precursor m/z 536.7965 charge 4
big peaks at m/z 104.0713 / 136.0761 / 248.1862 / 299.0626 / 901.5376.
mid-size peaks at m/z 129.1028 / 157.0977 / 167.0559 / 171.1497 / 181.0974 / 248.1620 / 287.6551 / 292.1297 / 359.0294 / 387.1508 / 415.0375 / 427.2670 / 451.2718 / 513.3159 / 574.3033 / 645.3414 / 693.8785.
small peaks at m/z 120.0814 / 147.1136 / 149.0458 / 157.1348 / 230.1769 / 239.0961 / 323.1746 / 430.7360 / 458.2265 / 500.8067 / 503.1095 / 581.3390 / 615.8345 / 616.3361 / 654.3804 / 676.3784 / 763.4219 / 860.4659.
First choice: KQAVM(+15.99)AIGVDDVPSKEVLTK
Confidence: 0.90
Modifications: oxidation on M5; Calculated monoisotopic mass: 2143.1559 Da; Precursor mass error: +0.5 ppm; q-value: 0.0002; Taxon: Marchantia polymorpha; Order not shown by the fragments: K1-V4, G8-V9, P13-L18
Ions assigned:
y1-18	129.10
y1	147.11
y2	248.16
b5(2+)	287.66
b6(2+)	323.17
int GVDD	387.15
b4	427.27
y8(2+)	451.27
y9(2+)	500.81
b5	574.30
b6-64	581.34
y11(2+)	615.83
y11(2+)+i	616.34
b6	645.34
int PSKEVL	654.38
y13(2+)	693.88
y8	901.54

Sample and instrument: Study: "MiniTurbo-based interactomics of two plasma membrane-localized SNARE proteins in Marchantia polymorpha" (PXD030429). Origin (species): Marchantia polymorpha. Cleaved with trypsin. The instrument was Q Exactive, and the fragmentation method was HCD.